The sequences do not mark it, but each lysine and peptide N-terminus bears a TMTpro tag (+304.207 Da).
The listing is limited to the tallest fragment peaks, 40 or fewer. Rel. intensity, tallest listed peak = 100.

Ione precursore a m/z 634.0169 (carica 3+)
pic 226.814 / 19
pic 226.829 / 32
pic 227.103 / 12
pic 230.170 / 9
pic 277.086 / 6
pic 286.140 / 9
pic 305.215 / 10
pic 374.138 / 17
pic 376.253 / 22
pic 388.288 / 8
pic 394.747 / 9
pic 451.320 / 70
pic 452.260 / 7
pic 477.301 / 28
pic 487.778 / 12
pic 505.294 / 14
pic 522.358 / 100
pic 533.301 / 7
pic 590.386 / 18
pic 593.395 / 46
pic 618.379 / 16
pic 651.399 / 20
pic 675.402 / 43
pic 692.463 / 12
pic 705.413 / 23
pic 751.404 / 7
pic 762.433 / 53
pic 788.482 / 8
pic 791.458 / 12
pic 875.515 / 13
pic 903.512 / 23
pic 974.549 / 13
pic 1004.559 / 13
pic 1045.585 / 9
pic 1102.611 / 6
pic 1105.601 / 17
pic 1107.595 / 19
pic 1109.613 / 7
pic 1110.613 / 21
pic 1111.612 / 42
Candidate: AELGLDAAGM[Oxidation]EAK
Probability: 99%
Lower-ranked matches: none
Elemental formula: C69[13C]14H140N16[15N]4O27S
Calculated mass: 1899.0269 Da
Intensity explained: 51%
Bond coverage: 12 of 12
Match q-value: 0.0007
Measured neutral mass: 1899.029 Da
Order not fixed by the main ion series: none
Interpreted peaks:
pic 226.814 / 19 [?]
pic 226.829 / 32 [?]
pic 227.103 / 12 [?]
pic 230.170 / 9 [?]
pic 277.086 / 6 [M[Oxidation]E internal]
pic 286.140 / 9 [GLD internal]
pic 305.215 / 10 [whole tag]
pic 374.138 / 17 [?]
pic 376.253 / 22 [b1]
pic 388.288 / 8 [?]
pic 394.747 / 9 [?]
pic 451.320 / 70 [y1]
pic 452.260 / 7 [?]
pic 477.301 / 28 [a2]
pic 487.778 / 12 [?]
pic 505.294 / 14 [b2]
pic 522.358 / 100 [y2]
pic 533.301 / 7 [?]
pic 590.386 / 18 [a3]
pic 593.395 / 46 [?]
pic 618.379 / 16 [b3]
pic 651.399 / 20 [y3]
pic 675.402 / 43 [b4]
pic 692.463 / 12 [?]
pic 705.413 / 23 [?]
pic 751.404 / 7 [?]
pic 762.433 / 53 [?]
pic 788.482 / 8 [b5]
pic 791.458 / 12 [y5-CH4SO]
pic 875.515 / 13 [?]
pic 903.512 / 23 [b6]
pic 974.549 / 13 [b7]
pic 1004.559 / 13 [?]
pic 1045.585 / 9 [b8]
pic 1102.611 / 6 [b9]
pic 1105.601 / 17 [?]
pic 1107.595 / 19 [?]
pic 1109.613 / 7 [?]
pic 1110.613 / 21 [?]
pic 1111.612 / 42 [?]
Apparently also in the isolation window: ATIDGLENM[Oxidation]NSPEM[Oxidation]VAAK/4 at m/z 633.58, with y3 593.40, y4 692.46, b4 705.41, b5 762.43, b6 875.52, b7 1004.56

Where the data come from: The proteins underwent trypsin digestion. The measurements were made on Orbitrap Fusion Lumos.